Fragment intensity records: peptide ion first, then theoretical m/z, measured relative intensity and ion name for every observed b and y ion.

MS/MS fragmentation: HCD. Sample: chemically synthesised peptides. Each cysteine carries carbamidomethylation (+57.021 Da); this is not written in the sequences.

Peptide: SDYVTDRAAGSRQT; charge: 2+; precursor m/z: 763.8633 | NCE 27
366.130; 0.07 b3 | 423.731; 0.37 y8 2+ | 465.198; 0.02 b4 | 548.279; 0.02 y5 |
619.316; 0.02 y6 | 640.305; 0.12 b12 2+ | 662.834; 1.00 y12 2+ | 690.353; 0.05 y7 |
704.334; 0.07 b13 2+ | 837.374; 0.02 b7 | 979.448; 0.02 b9

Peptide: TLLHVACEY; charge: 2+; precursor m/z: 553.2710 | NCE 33
182.081; 1.00 y1 | 215.139; 0.22 b2 | 282.679; 0.01 b5 2+ | 311.124; 0.03 y2 |
318.197; 0.02 b6 2+ | 328.223; 0.02 b3 | 398.213; 0.02 b7 2+ | 465.282; 0.54 b4 |
471.154; 0.05 y3 | 564.350; 0.52 b5 | 635.388; 0.50 b6 | 641.260; 0.01 y5 |
778.319; 0.03 y6 | 795.418; 0.28 b7 | 891.403; 0.08 y7 | 924.461; 0.20 b8

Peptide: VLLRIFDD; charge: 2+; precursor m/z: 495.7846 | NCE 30
134.045; 0.11 y1 | 213.160; 0.20 b2 | 249.072; 0.12 y2 | 396.140; 0.03 y3 |
482.345; 0.06 b4 | 595.429; 0.06 b5 | 665.325; 0.15 y5 | 742.497; 0.15 b6 |
778.409; 1.00 y6 | 857.524; 0.12 b7 | 891.493; 0.32 y7

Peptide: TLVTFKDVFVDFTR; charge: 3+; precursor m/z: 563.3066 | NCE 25
215.139; 0.27 b2 | 276.167; 0.02 y2 | 314.207; 0.04 b3 | 319.169; 0.03 y5 2+ |
392.703; 0.02 y6 2+ | 423.235; 0.07 y3 | 538.262; 0.21 y4 | 563.798; 0.07 y9 2+ |
637.330; 0.22 y5 | 687.856; 0.34 y11 2+ | 737.390; 1.00 y12 2+ | 784.399; 0.09 y6 |
793.932; 0.03 y13 2+ | 805.445; 0.03 b7 | 883.467; 0.03 y7 | 904.514; 0.07 b8 |
998.494; 0.06 y8 | 1051.582; 0.08 b9 | 1126.589; 0.01 y9

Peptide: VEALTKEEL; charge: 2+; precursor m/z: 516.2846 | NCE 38
132.102; 0.19 y1 | 229.118; 1.00 b2 | 300.155; 0.25 b3 | 390.187; 0.03 y3 |
518.282; 0.28 y4 | 619.330; 0.22 y5 | 732.414; 0.04 y6 | 803.451; 0.07 y7 |
932.494; 0.01 y8

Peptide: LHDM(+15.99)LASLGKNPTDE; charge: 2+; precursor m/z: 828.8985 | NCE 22
251.150; 0.30 b2 | 461.188; 0.70 y4 | 575.231; 0.20 y5 | 626.297; 0.20 b5 |
697.334; 0.30 b6 | 697.858; 0.40 b13 2+ | 755.372; 1.00 b14 2+ | 760.347; 0.40 y7 |
772.357; 0.20 y14 2+ | 784.366; 0.10 b7 | 873.431; 0.10 y8 | 897.450; 0.20 b8 |
960.463; 0.20 y9 | 1031.500; 0.20 y10 | 1082.566; 0.20 b10 | 1196.609; 0.30 b11 |
1406.647; 0.20 y13

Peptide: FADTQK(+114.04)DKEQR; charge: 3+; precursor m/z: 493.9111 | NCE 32
175.119; 0.07 y1 | 219.113; 0.14 b2 | 303.178; 0.20 y2 | 334.140; 0.04 b3 |
338.175; 0.01 y5 2+ | 432.220; 0.10 y3 | 459.244; 0.08 y6 2+ | 523.273; 0.09 y7 2+ |
560.315; 0.16 y4 | 573.797; 0.45 y8 2+ | 631.310; 1.00 y9 2+ | 666.829; 0.80 y10 2+ |
675.342; 0.22 y5 | 917.480; 0.14 y6 | 1045.538; 0.03 y7